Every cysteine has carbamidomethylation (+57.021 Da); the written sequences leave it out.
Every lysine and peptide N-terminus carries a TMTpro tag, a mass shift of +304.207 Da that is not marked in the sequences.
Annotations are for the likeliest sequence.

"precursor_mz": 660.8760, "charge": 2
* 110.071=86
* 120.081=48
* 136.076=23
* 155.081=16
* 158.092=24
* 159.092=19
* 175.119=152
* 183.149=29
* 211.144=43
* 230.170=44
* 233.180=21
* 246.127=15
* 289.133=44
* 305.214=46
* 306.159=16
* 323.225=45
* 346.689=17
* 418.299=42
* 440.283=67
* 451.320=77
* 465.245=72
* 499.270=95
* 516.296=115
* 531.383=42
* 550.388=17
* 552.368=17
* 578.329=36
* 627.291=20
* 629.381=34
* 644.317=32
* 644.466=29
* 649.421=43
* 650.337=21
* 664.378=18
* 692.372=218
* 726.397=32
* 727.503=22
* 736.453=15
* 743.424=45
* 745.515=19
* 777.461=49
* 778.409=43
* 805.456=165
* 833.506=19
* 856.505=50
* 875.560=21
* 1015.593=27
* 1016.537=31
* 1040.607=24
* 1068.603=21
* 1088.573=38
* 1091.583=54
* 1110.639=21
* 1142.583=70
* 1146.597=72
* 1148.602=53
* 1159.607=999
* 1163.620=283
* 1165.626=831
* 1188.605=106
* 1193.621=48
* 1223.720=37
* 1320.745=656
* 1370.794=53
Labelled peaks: y1-NH3 158.092, y1 175.119, y2-NH3 289.133, cleaved tag 305.214, y2 306.159, b1 465.245, y4-NH3 499.270, y4 516.296, b2 578.329, y5 629.381, a3 664.378, b3 692.372, y6-NH3 726.397, y6 743.424, a4 777.461, b4 805.456, y7 856.505, b6 1015.593, precursor 1320.745
Best candidate: CINIPLMR, high
Mods: only the fixed ones; Molecular formula: C51[13C]7H102N14[15N]2O14S2; Calculated monoisotopic mass: 1319.7378 Da; Precursor mass error: -0.3 ppm; Specificity: one end was not made by the enzyme; Order not shown by the fragments: P5-L6

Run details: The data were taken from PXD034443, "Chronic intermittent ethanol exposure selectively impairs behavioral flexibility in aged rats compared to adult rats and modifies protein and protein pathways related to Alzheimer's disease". The sample was obtained from Rattus norvegicus. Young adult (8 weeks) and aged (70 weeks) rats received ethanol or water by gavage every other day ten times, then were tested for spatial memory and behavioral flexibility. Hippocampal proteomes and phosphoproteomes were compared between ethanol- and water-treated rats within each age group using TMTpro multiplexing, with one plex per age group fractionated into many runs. Experimental condition: material: hippocampus; time: young adult (8 weeks old at start); tmt mix: ethanol gavage and water gavage rats; fraction: 15. Digestion: trypsin. Spectra were acquired on Q Exactive HF.